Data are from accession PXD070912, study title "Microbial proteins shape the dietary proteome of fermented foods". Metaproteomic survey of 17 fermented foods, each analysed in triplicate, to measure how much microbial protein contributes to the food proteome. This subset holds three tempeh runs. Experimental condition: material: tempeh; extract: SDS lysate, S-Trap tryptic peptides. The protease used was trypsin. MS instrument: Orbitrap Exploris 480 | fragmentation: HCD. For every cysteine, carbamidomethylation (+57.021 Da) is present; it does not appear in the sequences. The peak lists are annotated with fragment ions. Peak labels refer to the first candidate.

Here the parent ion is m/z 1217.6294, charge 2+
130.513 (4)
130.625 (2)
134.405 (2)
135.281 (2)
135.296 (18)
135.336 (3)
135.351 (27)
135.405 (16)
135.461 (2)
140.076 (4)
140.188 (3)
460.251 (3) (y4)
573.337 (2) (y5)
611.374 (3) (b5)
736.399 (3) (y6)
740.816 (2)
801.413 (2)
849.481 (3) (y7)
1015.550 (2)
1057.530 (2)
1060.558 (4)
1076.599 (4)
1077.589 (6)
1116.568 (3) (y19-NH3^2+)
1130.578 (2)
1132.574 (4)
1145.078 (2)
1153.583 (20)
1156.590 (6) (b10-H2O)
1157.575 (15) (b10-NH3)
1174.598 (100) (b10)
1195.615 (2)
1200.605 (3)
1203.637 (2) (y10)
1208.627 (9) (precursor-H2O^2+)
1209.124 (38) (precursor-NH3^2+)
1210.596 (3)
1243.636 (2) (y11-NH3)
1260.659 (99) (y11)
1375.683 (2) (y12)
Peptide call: NALRRPSYTN[+0.9840]GPQEIYIQQGK - probable, 90%
Modifications: deamidation on N10
Molecular formula: C106H168N32O34
Mass error: +1.7 ppm
Backbone bonds with an ion: 8 of 20
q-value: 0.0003
Stretches of unproven order: N1-R5, P6-T9, P12-E14, Q18-K21